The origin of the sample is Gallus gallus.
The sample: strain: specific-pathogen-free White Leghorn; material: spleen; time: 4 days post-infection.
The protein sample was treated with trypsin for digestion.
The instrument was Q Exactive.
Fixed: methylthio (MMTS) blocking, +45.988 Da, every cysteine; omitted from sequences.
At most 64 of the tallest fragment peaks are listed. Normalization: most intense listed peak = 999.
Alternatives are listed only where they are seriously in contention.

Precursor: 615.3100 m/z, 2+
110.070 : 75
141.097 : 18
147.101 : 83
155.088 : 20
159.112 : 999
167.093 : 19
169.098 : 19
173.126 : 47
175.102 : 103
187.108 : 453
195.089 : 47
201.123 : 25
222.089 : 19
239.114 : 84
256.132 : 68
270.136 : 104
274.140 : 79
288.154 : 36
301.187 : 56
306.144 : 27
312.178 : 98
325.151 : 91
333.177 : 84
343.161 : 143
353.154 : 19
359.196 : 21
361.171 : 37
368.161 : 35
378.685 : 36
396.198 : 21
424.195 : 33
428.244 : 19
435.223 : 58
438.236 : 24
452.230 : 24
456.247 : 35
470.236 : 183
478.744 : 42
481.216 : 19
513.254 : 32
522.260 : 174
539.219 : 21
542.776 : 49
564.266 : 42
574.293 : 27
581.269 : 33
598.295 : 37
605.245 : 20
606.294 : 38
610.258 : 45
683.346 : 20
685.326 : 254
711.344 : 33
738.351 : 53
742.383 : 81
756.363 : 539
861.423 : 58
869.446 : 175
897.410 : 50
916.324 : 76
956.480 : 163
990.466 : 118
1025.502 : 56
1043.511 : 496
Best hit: SVSSIASQHGEK (prob. 0.99)
Modifications: none; Elemental formula: C50H84N16O20; Calculated mass: 1228.6048 Da; Precursor error: +0.5 ppm; Matched intensity: 72%; Cleavages seen: 8 of 11; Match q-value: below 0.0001; Taxon: Gallus gallus; Measured neutral mass: 1228.605 Da; Residues the ladder does not order: S1-V2, G10-K12
Annotated peaks:
- 333.177: y3
- 470.236: y4
- 598.295: y5
- 685.326: y6
- 756.363: y7
- 378.685: y7++
- 869.446: y8
- 435.223: y8++
- 956.480: y9
- 478.744: y9++
- 1043.511: y10
- 522.260: y10++
- 187.108: b2
- 274.140: b3
- 361.171: b4
- 452.230: y4-H2O
- 581.269: y5-NH3
- 738.351: y7-H2O
- 1025.502: y10-H2O
- 513.254: y10-H2O++
- 169.098: b2-H2O
- 256.132: b3-H2O
- 456.247: b5-H2O
- 159.112: a2
- 167.093: internal HG-CO
- 195.089: internal HG
- 201.123: internal SI
- 288.154: internal SSI
- 353.154: internal SQH
- 424.195: internal ASQH
- 110.070: immonium H